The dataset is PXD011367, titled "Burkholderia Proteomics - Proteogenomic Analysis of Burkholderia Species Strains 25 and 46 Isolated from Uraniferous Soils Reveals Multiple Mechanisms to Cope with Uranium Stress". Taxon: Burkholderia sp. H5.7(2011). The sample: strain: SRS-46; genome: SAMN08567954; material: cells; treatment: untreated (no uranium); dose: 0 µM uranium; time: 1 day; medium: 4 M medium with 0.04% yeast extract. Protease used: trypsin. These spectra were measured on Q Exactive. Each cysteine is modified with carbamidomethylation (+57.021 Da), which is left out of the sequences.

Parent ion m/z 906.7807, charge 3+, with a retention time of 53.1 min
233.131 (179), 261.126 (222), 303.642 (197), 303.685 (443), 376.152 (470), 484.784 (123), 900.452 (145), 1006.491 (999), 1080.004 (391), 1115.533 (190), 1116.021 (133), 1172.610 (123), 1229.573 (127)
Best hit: M(ox)LDLAFPDDIAEQLGMNPSKNQVR
Assignment confidence: 0.60
Runners-up: none of these (confidence 0.40)
Observed mass: 2717.320 Da
Fragment assignments:
233.131 179 a2
261.126 222 b2
303.642 197 unknown
303.685 443 unknown
376.152 470 b3
484.784 123 unknown
900.452 145 y16^2
1006.491 999 y18^2
1080.004 391 unknown
1115.533 190 y20^2
1116.021 133 unknown
1172.610 123 unknown
1229.573 127 unknown